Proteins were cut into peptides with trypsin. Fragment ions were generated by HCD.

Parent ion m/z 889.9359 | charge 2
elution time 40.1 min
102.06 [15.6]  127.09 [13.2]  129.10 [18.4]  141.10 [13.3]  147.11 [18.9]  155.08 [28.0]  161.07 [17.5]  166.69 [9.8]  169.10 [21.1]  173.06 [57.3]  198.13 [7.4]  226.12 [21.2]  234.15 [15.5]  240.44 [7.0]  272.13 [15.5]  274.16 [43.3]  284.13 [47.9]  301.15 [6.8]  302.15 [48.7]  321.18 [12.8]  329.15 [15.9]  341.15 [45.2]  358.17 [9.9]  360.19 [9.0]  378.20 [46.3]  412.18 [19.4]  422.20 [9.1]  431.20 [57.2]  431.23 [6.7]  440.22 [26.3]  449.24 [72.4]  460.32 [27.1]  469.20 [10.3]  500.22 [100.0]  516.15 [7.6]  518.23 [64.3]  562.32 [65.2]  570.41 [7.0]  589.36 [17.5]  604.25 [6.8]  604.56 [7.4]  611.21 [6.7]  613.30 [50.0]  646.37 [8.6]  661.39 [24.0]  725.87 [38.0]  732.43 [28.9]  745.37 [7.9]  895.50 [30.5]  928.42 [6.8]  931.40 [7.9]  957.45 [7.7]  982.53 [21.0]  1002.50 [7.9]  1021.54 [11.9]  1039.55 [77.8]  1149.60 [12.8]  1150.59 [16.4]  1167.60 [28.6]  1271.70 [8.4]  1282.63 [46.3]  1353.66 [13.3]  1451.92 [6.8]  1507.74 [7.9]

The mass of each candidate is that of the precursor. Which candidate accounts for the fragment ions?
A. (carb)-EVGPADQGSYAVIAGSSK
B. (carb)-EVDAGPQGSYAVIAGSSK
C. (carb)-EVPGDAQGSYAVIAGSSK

Answer: A
Matches (b and y ions) = 19 for A, 15 for B and 16 for C.

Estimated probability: 99%
Fragment annotation:
102.06: imm(E)
127.09: GP-CO internal
129.10: y1-H2O
141.10: PA-CO internal
147.11: y1
155.08: GP internal
169.10: PA internal
173.06: b1
226.12: GPA internal
234.15: y2
272.13: b2
284.13: PAD internal
301.15: a3
321.18: y3
329.15: b3
341.15: GPAD internal
360.19: y4-H2O
378.20: y4
412.18: PADQ internal
449.24: y5
469.20: PADQG internal
562.32: y6
661.39: y7
725.87: y15++
732.43: y8
745.37: y16-H2O++
895.50: y9
982.53: y10
1021.54: y11-H2O
1039.55: y11
1149.60: y12-H2O
1150.59: y12-NH3
1167.60: y12
1282.63: y13
1353.66: y14
1507.74: y16